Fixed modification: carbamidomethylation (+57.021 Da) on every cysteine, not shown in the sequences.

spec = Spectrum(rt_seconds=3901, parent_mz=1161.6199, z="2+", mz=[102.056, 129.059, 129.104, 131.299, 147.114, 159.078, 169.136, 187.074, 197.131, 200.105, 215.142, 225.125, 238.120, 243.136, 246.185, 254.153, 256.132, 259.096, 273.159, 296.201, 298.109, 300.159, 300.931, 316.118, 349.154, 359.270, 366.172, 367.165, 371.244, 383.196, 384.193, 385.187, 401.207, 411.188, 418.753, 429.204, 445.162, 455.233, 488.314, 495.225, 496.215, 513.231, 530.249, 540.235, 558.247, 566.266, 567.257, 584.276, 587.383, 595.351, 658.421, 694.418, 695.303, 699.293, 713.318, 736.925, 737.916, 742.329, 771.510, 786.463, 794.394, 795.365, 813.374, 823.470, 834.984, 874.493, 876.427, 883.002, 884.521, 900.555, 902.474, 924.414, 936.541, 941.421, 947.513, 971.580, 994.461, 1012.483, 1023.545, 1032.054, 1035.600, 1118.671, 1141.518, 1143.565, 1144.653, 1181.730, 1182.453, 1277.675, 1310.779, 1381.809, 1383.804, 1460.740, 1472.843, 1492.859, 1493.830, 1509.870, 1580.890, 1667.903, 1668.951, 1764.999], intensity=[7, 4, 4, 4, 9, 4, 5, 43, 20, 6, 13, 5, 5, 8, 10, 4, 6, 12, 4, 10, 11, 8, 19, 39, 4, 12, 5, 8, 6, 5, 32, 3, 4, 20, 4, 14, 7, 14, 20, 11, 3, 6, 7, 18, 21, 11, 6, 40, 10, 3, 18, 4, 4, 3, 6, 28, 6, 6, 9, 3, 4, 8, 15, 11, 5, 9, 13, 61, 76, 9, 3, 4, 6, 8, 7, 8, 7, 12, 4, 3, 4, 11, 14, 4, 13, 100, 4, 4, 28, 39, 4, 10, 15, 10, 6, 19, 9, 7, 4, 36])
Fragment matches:
147.114 y1
246.185 y2
359.270 y3
488.314 y4
587.383 y5
658.421 y6
771.510 y7
900.555 y8
971.580 y9
1181.730 y11
1310.779 y12
1381.809 y13
1509.870 y14
1580.890 y15
1764.999 y17
883.002 y17++
947.513 y18++
243.136 b2
300.159 b3
429.204 b4
558.247 b5
742.329 b7
813.374 b8
941.421 b9
1012.483 b10
1141.518 b11
129.104 y1-H2O
1492.859 y14-NH3
874.493 y17-NH3++
1032.054 y20-NH3++
225.125 b2-H2O
411.188 b4-H2O
540.235 b5-H2O
795.365 b8-H2O
924.414 b9-NH3
994.461 b10-H2O
102.056 a1
215.142 a2
401.207 a4
530.249 a5
159.078 internal SA
187.074 internal GE
200.105 internal AQ
238.120 internal PSA-H2O
256.132 internal PSA
259.096 internal EE
298.109 internal GEE-H2O
316.118 internal GEE
384.193 internal PSAQ
455.233 internal PSAQA
584.276 internal PSAQAE
595.351 internal PLAEIA
Top hit: ELGEEPSAQAEPLAEIAVEIVK
How sure: confident
Explained intensity: 67%
Cleavages seen: 18 of 21
Protein: DNA polymerase I (polA, A0A1D2LXK9)
Residues: 287-308
Observed mass: 2321.225 Da
Order not shown by the fragments: E1-L2, P6-S7, P12-L13

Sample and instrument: Digestion was done with trypsin. MS2 spectra: HCD, acquired on Q Exactive HF-X.